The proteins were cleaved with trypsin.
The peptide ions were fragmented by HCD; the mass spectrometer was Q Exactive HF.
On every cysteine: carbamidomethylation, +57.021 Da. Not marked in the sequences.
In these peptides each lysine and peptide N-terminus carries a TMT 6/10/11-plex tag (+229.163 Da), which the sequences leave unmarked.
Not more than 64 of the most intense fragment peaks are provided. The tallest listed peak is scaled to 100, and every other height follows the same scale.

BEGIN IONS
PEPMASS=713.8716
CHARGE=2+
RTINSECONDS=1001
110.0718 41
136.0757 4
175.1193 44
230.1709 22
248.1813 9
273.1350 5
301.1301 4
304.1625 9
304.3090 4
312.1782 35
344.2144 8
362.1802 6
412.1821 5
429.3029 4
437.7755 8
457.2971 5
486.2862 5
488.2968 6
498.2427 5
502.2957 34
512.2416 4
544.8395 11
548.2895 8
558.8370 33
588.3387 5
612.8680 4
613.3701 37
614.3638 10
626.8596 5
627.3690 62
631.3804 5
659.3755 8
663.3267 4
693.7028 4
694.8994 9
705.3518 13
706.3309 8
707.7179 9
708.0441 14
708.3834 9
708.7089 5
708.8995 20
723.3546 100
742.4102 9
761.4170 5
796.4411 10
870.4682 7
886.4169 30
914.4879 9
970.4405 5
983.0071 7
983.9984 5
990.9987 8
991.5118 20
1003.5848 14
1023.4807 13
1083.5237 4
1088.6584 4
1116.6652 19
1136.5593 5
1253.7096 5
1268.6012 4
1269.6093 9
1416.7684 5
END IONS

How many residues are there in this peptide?
The peptide has 10 residues.

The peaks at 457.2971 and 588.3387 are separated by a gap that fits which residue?
The gap amounts to 131.0416; the matching residue is methionine (M) at residue mass 131.0405.

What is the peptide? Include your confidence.
1) NIMAHPTEER: secure

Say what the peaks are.
imm(H) (110.0718); y1 (175.1193); intact tag (230.1709); y2 (304.1625); b1 (344.2144); a2 (429.3029); b2 (457.2971); b3 (588.3387); a4 (631.3804); b4 (659.3755); parent-NH3++ (705.3518); b5 (796.4411); y8 (970.4405); y9 (1083.5237)

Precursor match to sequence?
A theoretical m/z of 713.8691 puts the error at +3.4 ppm.